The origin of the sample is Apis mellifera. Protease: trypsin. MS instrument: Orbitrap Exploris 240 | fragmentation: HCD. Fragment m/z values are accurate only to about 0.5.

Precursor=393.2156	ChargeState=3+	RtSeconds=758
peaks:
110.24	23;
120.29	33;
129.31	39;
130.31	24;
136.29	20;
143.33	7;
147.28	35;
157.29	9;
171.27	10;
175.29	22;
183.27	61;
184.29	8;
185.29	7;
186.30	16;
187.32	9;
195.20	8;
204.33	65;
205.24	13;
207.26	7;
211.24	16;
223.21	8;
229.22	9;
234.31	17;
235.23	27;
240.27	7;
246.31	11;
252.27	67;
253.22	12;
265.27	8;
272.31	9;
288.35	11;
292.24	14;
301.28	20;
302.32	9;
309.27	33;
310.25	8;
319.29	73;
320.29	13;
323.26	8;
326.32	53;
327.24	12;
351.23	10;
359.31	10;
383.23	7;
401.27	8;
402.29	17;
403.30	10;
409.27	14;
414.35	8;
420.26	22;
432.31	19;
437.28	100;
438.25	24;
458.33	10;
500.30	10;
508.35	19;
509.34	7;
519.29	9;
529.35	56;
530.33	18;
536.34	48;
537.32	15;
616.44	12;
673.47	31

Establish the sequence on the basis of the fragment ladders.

The precursor at m/z 393.2156 with charge 3+ has a neutral mass of 1176.625 Da.

Take water plus a proton (19.018) as the start and read the y series from the C-terminus:
y1 147.28: +128.26 = K/Q
y2 204.33: +57.05 = G
y3 319.29: +114.96 = D
y4 432.31: +113.02 = L/I
y5 529.35: +97.04 = P
The last y ion falls 648.28 short of MH+, which corresponds to an unresolved gap

Take a proton (1.007) as the start and read the b series from the N-terminus:
b2 252.27: +251.26 = possibly H + N (order not shown)
b3 309.27: +57.00 = G
b4 437.28: +128.01 = K/Q
b5 536.34: +99.06 = V

Across the two ladders, b 536.34 to the complement of y 529.35: 112.95 = L/I

From these steps alone: (251.26 Da)G(K/Q)VLPLDG(K/Q). L = Leu or Ile.

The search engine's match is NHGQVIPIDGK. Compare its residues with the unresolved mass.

NH accounts for the 251.26 gap (calc. 251.102).
Its calculated mass is 1176.625 Da, and the precursor gives 1176.625.

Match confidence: very high
Annotated peaks:
  147.28 y1
  204.33 y2
  319.29 y3
  432.31 y4
  529.35 y5
  265.27 y5^2
  252.27 b2
  309.27 b3
  437.28 b4
  536.34 b5
  129.31 y1-18
  301.28 y3-18
  414.35 y4-18
  235.23 b2-17
  292.24 b3-17
  420.26 b4-17
  409.27 a4
  110.24 H immonium
  438.25 b4+i
  530.33 y5+i
  537.32 b5+i